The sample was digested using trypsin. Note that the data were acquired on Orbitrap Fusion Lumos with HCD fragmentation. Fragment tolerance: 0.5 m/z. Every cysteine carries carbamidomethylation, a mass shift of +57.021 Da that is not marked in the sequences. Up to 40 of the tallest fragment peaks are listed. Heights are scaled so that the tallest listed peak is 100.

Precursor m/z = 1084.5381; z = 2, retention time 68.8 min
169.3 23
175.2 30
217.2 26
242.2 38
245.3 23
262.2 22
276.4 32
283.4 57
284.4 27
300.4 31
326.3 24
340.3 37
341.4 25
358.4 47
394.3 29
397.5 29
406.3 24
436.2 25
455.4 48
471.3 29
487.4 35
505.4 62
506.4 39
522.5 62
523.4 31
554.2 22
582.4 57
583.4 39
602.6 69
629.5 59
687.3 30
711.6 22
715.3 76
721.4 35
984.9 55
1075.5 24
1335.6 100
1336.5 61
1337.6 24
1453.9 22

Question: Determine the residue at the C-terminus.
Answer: K (lysine).

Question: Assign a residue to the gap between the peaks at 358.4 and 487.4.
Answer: Peak-to-peak difference 129.0; matches glutamate (E), residue mass 129.0.

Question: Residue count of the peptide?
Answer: 19 residues.

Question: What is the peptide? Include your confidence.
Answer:
#1 FPLEDIPADETSAAQWLHK (confidence 0.99)

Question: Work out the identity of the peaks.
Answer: b6 = 715.3, b5 = 602.6, b3 = 358.4, b3-H2O = 340.3, b4 = 487.4, y3 = 397.5, a2 = 217.2, parent-H2O(2+) = 1075.5, b2 = 245.3, y5 = 711.6, y13 = 1453.9